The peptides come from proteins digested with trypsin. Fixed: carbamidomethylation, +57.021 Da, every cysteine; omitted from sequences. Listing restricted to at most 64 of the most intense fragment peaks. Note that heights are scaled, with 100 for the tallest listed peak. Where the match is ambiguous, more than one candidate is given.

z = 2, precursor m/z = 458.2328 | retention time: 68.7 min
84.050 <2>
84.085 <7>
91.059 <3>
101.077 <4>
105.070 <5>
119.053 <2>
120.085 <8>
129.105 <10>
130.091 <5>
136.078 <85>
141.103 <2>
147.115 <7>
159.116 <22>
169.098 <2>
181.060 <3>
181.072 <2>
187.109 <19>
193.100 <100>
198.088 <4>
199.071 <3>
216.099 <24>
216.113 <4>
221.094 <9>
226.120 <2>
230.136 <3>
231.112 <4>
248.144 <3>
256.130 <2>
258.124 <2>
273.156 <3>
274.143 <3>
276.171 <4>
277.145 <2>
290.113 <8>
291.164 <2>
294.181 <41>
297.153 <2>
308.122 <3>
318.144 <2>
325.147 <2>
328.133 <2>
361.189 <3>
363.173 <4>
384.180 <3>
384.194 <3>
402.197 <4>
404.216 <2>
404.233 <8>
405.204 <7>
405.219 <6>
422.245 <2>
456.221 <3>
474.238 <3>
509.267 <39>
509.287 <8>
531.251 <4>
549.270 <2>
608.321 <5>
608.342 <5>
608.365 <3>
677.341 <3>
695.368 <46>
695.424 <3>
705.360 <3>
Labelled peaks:
* 147.115 = y1
* 294.181 = y2
* 422.245 = y3
* 509.267 = y4
* 608.342 = y5
* 695.368 = y6
* 221.094 = b2
* 308.122 = b3
* 276.171 = y2-H2O
* 404.233 = y3-H2O
* 405.219 = y3-NH3
* 290.113 = b3-H2O
* 193.100 = a2
* 169.098 = internal-SV-H2O
* 187.109 = internal-SV
* 198.088 = internal-SQ-H2O
* 216.099 = internal-SQ
* 402.197 = internal-SVSQ
* 136.078 = Imm-Y
Best match: GYSVSQFK
Confidence: very high
PTMs: none
Elemental formula: C42H62N10O13
Neutral mass: 914.451 Da
Order not fixed by the main ion series: G1-Y2